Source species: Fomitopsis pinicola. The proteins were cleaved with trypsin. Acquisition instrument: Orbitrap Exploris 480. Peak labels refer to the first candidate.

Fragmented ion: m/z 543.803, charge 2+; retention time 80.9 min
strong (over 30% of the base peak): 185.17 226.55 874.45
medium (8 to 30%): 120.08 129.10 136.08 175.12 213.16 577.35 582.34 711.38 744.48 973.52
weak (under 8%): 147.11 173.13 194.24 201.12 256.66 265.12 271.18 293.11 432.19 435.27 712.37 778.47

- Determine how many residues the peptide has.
  8 amino acid residues.

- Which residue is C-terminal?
  Arginine [R].

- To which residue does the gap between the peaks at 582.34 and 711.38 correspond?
  The gap comes to 129.04. The residue that fits is glutamate (E), residue mass 129.04.

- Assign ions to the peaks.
  175.12 = y1, 435.27 = y3, 582.34 = y4, 711.38 = y5, 874.45 = y6, 973.52 = y7, 213.16 = b2, 271.18 = y2-NH3, 185.17 = a2, 265.12 = int YE-CO, 293.11 = int YE, 120.08 = imm. F, 136.08 = imm. Y

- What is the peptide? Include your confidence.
  IVYEFFLR (0.99)

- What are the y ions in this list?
  y1, y3, y4, y5, y6 and y7.

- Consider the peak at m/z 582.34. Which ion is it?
  The signal at m/z 582.34 is annotated y4: the last 4 residues (FFLR), charge 1+.